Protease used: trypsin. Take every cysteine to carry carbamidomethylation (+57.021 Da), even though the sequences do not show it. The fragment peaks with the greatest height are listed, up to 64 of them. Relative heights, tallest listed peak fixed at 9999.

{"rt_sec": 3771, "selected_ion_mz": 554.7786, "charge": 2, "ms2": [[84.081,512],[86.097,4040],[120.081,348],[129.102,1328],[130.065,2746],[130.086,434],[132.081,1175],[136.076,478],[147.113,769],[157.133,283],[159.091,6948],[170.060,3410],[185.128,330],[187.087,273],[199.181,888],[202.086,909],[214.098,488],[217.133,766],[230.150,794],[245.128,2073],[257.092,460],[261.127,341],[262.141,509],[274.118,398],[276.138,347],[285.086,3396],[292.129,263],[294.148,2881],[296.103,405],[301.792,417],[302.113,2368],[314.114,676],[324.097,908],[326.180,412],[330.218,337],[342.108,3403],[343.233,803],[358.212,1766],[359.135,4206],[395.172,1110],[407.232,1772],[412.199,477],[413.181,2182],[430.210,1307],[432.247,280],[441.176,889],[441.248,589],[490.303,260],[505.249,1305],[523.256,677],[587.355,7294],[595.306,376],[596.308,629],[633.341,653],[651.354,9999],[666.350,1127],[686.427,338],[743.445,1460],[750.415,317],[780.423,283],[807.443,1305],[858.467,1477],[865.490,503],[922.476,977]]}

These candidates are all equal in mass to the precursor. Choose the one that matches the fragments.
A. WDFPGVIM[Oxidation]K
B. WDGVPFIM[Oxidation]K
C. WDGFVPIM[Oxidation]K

The answer is B. How many b and y ions does each candidate match? 6 for A, 10 for B and 8 for C.

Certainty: near certain, 99%
Fragment ions: 84.081 (immonium K-NH3), 86.097 (immonium L/I), 120.081 (immonium F), 129.102 (y1-H2O), 130.086 (y1-NH3), 147.113 (y1), 159.091 (immonium W), 217.133 (int(PF-CO)), 230.150 (y2-CH4SO), 245.128 (int(PF)), 261.127 (int(IM[Oxidation])), 274.118 (a2), 276.138 (y2-H2O), 294.148 (y2), 302.113 (b2), 326.180 (y5++), 343.233 (y3-CH4SO), 358.212 (int(PFI)), 359.135 (b3), 407.232 (y3), 490.303 (y4-CH4SO), 505.249 (int(PFIM[Oxidation])), 587.355 (y5-CH4SO), 651.354 (y5), 686.427 (y6-CH4SO), 743.445 (y7-CH4SO), 750.415 (y6), 807.443 (y7), 858.467 (y8-CH4SO), 922.476 (y8)